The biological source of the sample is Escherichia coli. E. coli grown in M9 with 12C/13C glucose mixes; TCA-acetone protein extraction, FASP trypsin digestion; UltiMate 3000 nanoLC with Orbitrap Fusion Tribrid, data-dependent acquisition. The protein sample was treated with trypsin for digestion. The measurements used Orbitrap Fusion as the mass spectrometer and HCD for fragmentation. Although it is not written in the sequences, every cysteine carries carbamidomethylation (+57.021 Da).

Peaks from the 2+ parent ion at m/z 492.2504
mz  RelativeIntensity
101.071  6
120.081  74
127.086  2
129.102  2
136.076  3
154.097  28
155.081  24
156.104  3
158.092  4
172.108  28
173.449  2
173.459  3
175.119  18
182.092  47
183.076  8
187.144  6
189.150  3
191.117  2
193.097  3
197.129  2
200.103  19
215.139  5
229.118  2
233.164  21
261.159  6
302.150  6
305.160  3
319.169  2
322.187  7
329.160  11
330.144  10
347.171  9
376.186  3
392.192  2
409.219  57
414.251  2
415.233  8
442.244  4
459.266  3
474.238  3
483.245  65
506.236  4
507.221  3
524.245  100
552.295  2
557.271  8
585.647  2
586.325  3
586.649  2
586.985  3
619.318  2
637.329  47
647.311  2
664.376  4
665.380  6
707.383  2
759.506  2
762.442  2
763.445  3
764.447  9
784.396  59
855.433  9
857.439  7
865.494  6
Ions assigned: {"y1 +R": 175.119, "y2 +F": 322.187, "y3 +S": 409.219, "y4 +D": 524.245, "y5 +I": 637.329, "y5 2+": 319.169, "y6 +F": 784.396, "y7 +A": 855.433, "b2 +QA": 200.103, "b3 +F": 347.171, "y1-NH3": 158.092, "y2-NH3": 305.160, "y3-NH3": 392.192, "y4-H2O": 506.236, "y4-NH3": 507.221, "y5-H2O": 619.318, "b2-H2O": 182.092, "b2-NH3": 183.076, "b3-H2O": 329.160, "b3-NH3": 330.144, "b4-H2O": 442.244, "b5-H2O": 557.271, "a1": 101.071, "a2": 172.108, "parent-H2O 2+": 483.245, "ID internal": 229.118, "FI-CO internal": 233.164, "FI internal": 261.159, "FID internal": 376.186, "Imm-F": 120.081}
ID: QAFIDSFR
Probability correct: 99%
Elemental formula: C45H66N12O13
Monoisotopic mass: 982.4872 Da
Precursor error: -1.0 ppm
Matched intensity: 79%
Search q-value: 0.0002
Source protein: T-protein (tyrA, P07023)
Position in protein: 337-344
Precursor neutral mass: 982.486 Da